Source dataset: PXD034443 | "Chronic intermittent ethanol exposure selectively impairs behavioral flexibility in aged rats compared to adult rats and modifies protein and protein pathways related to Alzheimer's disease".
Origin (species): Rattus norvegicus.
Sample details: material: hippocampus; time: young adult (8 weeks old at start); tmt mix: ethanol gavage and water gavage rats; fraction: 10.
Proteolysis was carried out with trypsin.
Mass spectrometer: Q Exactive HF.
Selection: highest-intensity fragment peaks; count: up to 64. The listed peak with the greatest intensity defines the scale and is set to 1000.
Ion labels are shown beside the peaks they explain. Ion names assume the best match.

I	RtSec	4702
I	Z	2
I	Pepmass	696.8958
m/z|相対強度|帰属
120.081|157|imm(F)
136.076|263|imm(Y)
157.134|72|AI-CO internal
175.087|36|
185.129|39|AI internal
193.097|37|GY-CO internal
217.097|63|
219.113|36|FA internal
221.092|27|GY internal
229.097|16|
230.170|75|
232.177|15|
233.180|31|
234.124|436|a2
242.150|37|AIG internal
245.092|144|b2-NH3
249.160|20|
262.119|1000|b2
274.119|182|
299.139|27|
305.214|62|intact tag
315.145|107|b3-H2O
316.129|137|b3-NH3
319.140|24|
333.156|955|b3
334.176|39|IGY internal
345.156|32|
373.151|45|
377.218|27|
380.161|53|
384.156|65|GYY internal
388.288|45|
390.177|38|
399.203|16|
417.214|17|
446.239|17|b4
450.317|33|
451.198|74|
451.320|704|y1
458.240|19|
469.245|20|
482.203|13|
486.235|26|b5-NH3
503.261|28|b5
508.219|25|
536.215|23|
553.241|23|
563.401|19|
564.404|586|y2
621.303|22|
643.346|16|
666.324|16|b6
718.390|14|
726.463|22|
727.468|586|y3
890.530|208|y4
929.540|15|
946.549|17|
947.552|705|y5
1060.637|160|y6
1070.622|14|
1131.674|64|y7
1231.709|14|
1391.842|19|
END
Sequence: NFAIGYYLK[TMTpro]
Estimated probability: 0.99
Formula: C62[13C]7H102N12[15N]2O16 | Calculated mass: 1391.7774 Da | Error: -0.2 ppm | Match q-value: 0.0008 | From protein: Glutaminase kidney isoform, mitochondrial (Gls, P13264) | Protein positions: 393-401 | Taxon: Rattus norvegicus | Neutral mass: 1391.777 Da | Residues whose order the peaks leave open: N1-F2